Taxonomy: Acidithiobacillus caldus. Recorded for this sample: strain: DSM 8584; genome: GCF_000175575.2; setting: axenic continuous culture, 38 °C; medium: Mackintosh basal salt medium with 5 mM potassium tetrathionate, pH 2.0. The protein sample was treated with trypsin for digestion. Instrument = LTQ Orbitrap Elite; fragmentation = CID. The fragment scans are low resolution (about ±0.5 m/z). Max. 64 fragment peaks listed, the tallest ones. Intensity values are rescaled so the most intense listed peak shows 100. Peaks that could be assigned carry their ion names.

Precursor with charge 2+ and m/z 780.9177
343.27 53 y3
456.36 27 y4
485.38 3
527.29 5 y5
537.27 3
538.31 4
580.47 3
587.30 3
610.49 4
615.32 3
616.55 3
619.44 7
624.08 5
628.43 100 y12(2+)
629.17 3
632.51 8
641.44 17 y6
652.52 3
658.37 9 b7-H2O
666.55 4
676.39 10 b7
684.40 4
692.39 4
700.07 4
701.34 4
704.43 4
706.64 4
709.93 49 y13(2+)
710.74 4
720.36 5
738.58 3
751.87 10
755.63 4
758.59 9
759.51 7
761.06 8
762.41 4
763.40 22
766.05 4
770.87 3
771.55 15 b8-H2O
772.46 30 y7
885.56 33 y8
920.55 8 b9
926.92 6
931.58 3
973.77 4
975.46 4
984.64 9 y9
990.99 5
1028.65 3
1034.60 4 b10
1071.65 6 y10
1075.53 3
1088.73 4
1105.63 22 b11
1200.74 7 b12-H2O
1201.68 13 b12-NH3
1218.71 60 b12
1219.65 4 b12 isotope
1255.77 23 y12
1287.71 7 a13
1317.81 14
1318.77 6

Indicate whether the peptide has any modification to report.
No, none.

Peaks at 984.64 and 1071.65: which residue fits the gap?
Observed 87.01, residue mass 87.03, matched to serine (S).

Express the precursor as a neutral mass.
1559.821 Da. Working: subtract the proton mass 1.00728 from the m/z, then multiply by 2.

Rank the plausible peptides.
AAYPSSVLMNALPAR
Posterior probability: 0.99